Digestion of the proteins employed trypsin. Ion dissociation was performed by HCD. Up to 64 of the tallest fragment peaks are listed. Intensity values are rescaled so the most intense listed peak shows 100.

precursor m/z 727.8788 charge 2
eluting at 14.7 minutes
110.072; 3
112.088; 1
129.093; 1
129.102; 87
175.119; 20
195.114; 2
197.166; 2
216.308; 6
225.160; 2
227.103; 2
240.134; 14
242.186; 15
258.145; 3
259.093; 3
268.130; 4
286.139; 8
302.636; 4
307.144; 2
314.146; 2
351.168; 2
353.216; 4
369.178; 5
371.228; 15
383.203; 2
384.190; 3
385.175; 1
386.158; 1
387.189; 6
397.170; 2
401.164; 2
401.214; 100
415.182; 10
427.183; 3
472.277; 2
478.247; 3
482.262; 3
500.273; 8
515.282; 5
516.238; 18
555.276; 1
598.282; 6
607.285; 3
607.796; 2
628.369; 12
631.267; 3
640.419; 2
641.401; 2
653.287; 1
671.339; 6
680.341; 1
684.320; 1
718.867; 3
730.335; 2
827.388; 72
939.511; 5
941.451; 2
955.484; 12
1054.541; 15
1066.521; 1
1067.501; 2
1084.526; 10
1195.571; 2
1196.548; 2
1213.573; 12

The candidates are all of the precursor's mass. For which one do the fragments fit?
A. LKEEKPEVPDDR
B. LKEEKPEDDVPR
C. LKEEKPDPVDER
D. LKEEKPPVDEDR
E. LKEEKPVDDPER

Candidate E, LKEEKPVDDPER. Count of matched b and y ions: 13 for A, 13 for B, 13 for C, 13 for D and 18 for E.

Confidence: 0.99
Annotation: 175.119 = y1, 401.214 = y3, 516.238 = y4, 631.267 = y5, 730.335 = y6, 827.388 = y7, 955.484 = y8, 478.247 = y8^2+, 1084.526 = y9, 1213.573 = y10, 607.285 = y10^2+, 671.339 = y11^2+, 242.186 = b2, 371.228 = b3, 500.273 = b4, 628.369 = b5, 939.511 = b8, 1054.541 = b9, 383.203 = y3-H2O, 384.190 = y3-NH3, 1066.521 = y9-H2O, 1067.501 = y9-NH3, 1195.571 = y10-H2O, 1196.548 = y10-NH3, 598.282 = y10-H2O^2+, 225.160 = b2-NH3, 353.216 = b3-H2O, 482.262 = b4-H2O, 472.277 = a4, 718.867 = precursor-H2O^2+, 227.103 = int(PE), 240.134 = int(KE-H2O), 258.145 = int(KE), 259.093 = int(EE), 369.178 = int(KEE-H2O), 387.189 = int(KEE), 427.183 = int(PVDD), 515.282 = int(KEEK), 112.088 = immonium R-NH3